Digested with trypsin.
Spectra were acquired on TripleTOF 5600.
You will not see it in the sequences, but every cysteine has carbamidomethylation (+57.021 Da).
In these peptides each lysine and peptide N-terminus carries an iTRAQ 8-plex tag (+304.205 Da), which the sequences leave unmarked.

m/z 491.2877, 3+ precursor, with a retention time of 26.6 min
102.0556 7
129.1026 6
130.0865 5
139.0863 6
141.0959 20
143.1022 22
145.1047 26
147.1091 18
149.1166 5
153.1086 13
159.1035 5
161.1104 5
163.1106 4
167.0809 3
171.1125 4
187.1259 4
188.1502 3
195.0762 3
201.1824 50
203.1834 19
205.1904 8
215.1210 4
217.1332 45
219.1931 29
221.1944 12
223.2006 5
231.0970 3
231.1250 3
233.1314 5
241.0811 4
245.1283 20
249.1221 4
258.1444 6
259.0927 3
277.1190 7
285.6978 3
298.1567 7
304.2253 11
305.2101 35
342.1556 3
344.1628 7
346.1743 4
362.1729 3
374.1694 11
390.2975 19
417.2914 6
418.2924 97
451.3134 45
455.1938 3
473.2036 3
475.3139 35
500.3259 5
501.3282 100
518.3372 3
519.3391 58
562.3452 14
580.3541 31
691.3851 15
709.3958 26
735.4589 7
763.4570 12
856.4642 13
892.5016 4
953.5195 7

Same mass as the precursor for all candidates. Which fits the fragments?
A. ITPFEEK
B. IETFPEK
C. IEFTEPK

Best fit: A
Matching the b and y ions to the spectrum gives 9 for A, 4 for B and 2 for C.

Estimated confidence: confident, 99%
Peak labels:
217.1332  internal-PF-CO
245.1283  internal-PF
305.2101  whole tag
346.1743  internal-TPF
374.1694  internal-PFE
390.2975  a1
418.2924  b1
451.3134  y1
501.3282  b2-H2O
519.3391  b2
562.3452  y2-H2O
580.3541  y2
691.3851  y3-H2O
709.3958  y3
735.4589  a4
763.4570  b4
856.4642  y4
892.5016  b5
953.5195  y5